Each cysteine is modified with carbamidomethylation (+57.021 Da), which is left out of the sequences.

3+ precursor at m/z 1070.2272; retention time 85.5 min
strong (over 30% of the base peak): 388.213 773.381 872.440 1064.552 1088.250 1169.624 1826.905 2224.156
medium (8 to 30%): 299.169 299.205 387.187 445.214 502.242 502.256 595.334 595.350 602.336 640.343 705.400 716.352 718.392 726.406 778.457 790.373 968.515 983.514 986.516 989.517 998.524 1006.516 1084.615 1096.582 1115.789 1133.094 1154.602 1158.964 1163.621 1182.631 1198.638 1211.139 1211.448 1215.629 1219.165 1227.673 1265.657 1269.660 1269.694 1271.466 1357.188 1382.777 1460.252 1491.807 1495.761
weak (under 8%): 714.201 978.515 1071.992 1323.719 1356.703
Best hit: EVPGIVQGWFLGTEAGNALANVLVGDVNPSGK - 90%
PTMs: none
Molecular formula: C144H226N38O45
Calculated mass: 3207.6564 Da
Precursor error: +1.0 ppm
Intensity explained: 54%
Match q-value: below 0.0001
Species: Flavobacterium johnsoniae
Matched peaks: 773.381 is y8; 1826.905 is b18; 2224.156 is b22; 388.213 is y4; 872.440 is y9; 1064.552 is parent-17^3; 1357.188 is y27^2; 1198.638 is y12; 1084.615 is y11; 983.514 is y21-17^2; 718.392 is y15-18^2; 1269.694 is y13; 502.256 is y5; 968.515 is y10-17; 299.169 is int. NAL; 1495.761 is b14-18; 387.187 is y8^2; 705.400 is b7-18; 595.350 is b6; 1382.777 is y14; 716.352 is y7; 1265.657 is b12-18

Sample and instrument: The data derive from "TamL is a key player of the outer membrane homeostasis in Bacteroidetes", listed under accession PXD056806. The material is from Flavobacterium johnsoniae. Recorded for this sample: medium: CYE medium. Cleaved with trypsin. The measurements were made on timsTOF Pro.